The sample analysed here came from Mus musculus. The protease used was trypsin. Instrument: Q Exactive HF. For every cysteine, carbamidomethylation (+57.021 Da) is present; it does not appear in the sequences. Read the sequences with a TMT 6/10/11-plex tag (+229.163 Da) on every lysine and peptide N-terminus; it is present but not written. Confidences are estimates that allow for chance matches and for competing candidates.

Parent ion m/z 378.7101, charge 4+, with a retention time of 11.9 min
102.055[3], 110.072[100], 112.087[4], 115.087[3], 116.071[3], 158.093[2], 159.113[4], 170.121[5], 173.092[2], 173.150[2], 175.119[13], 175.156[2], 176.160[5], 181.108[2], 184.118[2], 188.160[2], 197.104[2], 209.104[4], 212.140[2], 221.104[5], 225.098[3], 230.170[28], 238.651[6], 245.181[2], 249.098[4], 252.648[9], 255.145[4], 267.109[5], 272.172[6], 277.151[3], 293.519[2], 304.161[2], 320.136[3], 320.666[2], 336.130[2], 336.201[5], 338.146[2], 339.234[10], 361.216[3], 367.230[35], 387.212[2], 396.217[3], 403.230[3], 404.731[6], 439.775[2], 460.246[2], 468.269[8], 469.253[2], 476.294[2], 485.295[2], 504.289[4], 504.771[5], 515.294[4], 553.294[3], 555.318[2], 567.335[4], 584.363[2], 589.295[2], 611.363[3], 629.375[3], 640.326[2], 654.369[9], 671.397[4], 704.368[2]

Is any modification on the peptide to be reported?
No.

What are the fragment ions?
y_1+ at 175.119 | y_2+ at 272.172 | y_4+ at 485.295 | y_5+ at 584.363 | y_6+ at 671.397 | y_6++ at 336.201 | y_7++ at 404.731 | y_8++ at 469.253 | y_9++ at 504.771 | b_1+ at 367.230 | b_1++ at 184.118 | b_2+ at 504.289 | b_2++ at 252.648 | b_4+ at 704.368 | y_1-NH3+ at 158.093 | y_2-NH3+ at 255.145 | y_4-NH3+ at 468.269 | y_5-NH3+ at 567.335 | y_6-NH3+ at 654.369 | y_7-NH3++ at 396.217 | y_8-H2O++ at 460.246 | a_1+ at 339.234 | a_2+ at 476.294 | int(HA-CO) at 181.108 | int(HS-CO) at 197.104 | int(HA) at 209.104 | int(HS) at 225.098 | int(EH-H2O) at 249.098 | int(EH) at 267.109 | int(HAE-H2O) at 320.136 | int(HAE) at 338.146 | Imm-E at 102.055 | Imm-H at 110.072 | Imm-R-NH3 at 112.087 | intact tag at 230.170

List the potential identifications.
HHAEHSVGRPR
Estimated confidence: 99%

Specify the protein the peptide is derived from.
Fibronectin (Fn1, P11276), residues 1482 to 1492.

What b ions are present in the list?
b1, b2 and b4.

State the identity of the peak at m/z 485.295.
It is y_4+ at m/z 485.295: the last 4 residues (GRPR), charge 1+.